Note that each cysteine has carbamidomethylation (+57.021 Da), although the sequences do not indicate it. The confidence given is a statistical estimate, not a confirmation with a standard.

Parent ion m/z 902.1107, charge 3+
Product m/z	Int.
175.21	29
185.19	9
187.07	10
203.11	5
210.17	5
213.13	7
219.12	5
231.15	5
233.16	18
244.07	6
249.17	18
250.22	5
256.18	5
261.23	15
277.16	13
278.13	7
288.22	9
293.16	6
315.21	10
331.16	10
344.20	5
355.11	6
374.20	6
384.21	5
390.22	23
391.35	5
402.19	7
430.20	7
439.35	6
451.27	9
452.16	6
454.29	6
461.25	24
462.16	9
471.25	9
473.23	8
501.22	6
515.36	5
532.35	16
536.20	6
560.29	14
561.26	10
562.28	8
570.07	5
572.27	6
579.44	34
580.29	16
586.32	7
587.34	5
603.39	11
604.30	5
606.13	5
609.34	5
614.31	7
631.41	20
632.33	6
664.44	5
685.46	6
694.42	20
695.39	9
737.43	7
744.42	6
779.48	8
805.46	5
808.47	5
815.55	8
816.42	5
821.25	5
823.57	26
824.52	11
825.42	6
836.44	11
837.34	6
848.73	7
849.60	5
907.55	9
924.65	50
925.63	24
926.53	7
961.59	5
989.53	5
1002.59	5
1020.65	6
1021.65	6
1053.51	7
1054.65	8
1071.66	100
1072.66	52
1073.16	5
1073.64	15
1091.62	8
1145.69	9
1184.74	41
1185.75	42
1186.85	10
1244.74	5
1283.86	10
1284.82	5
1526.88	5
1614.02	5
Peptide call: FEPYEAVALASGGEVIFTEDQYIR - near certain
PTMs: none | Intensity explained: 49% | Backbone bonds with an ion: 18 of 23 | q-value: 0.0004
Peak assignments:
mz,ion
175.21,y1
249.17,a2
277.16,b2
288.22,y2
374.20,b3
451.27,y3
579.44,y4
580.29,y4+i
694.42,y5
695.39,y5+i
737.43,b6
805.46,y6-H2O
823.57,y6
824.52,y6+i
836.44,b7
837.34,b7+i
907.55,b8
924.65,y7
925.63,y7+i
1002.59,b9-H2O
1020.65,b9
1053.51,y8-H2O
1071.66,y8
1072.66,y8+i
1091.62,b10
1184.74,y9
1283.86,y10
1284.82,y10+i
1526.88,y13
1614.02,y14

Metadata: The digestion used trypsin. The fragments were produced by HCD. Fragment masses are of low resolution, good to about 0.5 m/z.